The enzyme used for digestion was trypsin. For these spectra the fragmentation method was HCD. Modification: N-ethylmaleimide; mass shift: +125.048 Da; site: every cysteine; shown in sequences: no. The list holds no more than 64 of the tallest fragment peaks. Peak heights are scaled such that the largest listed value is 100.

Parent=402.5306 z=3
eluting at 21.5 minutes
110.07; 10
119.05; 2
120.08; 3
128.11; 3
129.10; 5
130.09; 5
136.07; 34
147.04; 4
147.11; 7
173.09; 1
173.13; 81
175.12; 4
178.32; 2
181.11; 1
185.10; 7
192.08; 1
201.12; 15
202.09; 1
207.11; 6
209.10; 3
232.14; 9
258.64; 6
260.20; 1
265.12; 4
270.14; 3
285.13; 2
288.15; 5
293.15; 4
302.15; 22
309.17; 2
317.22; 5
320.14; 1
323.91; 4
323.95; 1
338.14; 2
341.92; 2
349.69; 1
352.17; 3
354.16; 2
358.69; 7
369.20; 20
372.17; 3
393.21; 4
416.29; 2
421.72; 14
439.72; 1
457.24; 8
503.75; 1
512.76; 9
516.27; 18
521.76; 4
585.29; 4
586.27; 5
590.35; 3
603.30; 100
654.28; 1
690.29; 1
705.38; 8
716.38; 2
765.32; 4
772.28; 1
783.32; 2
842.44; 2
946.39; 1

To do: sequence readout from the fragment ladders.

With a charge of 3+, the precursor at m/z 402.5306 amounts to 1204.570 Da as a neutral molecule.

Beginning at water plus a proton (19.018), read the y ions from the C-terminus:
y1 147.11: +128.09 = K
y2 260.20: +113.09 = L/I
y3 317.22: +57.02 = G
y4 416.29: +99.07 = V
y6 590.35: +174.06 = a mass that would fit S + S
y7 705.38: +115.03 = D
y8 842.44: +137.06 = H
Spacing between the final y ion and MH+: 363.14 = a gap, not read here

Partial sequence: [363.14 Da]HD[174.06 Da]VGLK. I and L are not distinguished.

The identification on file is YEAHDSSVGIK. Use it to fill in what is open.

YEA accounts for the 363.14 gap (calc. 363.143).
SS accounts for the 174.06 gap (calc. 174.064).
The peptide's calculated mass is 1204.572 Da.

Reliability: confident
Assignments:
y1 +K	147.11
y2 +I	260.20
y3 +G	317.22
y4 +V	416.29
y6 +SS	590.35
y7 +D	705.38
y8 +H	842.44
y8(2+)	421.72
y9(2+) +A	457.24
y10(2+) +E	521.76
b9	946.39
y1-18	129.10
y1-17	130.09
y10-18(2+)	512.76
b7-18	772.28
a2	265.12
EAH-18 internal	320.14
EAH internal	338.14
Imm-H	110.07
Imm-Y	136.07